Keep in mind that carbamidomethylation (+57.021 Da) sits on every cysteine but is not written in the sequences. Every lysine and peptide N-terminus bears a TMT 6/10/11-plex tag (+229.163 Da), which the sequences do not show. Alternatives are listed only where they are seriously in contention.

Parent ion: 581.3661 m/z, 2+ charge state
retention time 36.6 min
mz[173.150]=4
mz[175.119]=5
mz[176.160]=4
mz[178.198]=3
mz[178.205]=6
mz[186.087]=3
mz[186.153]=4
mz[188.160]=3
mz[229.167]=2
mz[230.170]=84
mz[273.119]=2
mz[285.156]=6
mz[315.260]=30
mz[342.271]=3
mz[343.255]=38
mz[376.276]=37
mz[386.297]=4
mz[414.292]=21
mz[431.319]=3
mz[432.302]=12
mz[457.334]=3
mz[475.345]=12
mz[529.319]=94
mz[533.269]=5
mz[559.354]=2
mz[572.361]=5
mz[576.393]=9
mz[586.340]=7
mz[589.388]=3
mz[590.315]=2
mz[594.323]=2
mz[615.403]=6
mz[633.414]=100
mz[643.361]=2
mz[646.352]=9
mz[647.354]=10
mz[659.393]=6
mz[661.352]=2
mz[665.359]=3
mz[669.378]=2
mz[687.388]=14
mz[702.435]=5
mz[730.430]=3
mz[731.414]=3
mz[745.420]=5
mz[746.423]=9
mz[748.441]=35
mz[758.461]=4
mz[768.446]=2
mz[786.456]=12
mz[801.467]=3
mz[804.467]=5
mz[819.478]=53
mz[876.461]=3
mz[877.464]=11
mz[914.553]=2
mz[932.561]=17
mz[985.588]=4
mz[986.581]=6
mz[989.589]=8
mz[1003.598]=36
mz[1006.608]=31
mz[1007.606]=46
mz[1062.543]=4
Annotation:
mz,ion
230.170,whole tag
315.260,a1
343.255,b1
376.276,y1
386.297,a2
414.292,b2
457.334,y2-H2O
475.345,y2
529.319,b3
572.361,parent-H2O^2
576.393,y3
586.340,b4
615.403,y4-H2O
633.414,y4
659.393,a5
669.378,b5-H2O
687.388,b5
730.430,y5-H2O
731.414,y5-NH3
748.441,y5
758.461,a6
768.446,b6-H2O
786.456,b6
801.467,y6-H2O
819.478,y6
Sequences that fit:
1. IADGTVK | very high, 99%
Modified residues: only the fixed ones
Elemental formula: C46[13C]8H94N10[15N]2O15
Monoisotopic mass: 1160.7171 Da
From protein: Estradiol 17 beta-dehydrogenase 5 (Akr1c6, P70694)
Organism: Mus musculus

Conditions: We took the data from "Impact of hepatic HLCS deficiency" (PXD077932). The sample under study is from Mus musculus. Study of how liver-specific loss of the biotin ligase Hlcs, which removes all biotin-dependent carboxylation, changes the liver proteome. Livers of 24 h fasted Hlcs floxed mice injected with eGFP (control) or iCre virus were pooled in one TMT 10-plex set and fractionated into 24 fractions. Recorded for this sample: run type: fraction series; material: liver; genotype: Hlcs floxed; time: 24 h fasted; tmt mix: eGFP-injected control and iCre-injected Hlcs liver knockout; fraction: 4. The digesting enzyme was trypsin. The fragmentation method was HCD, and the measurements were made on Orbitrap Fusion Lumos.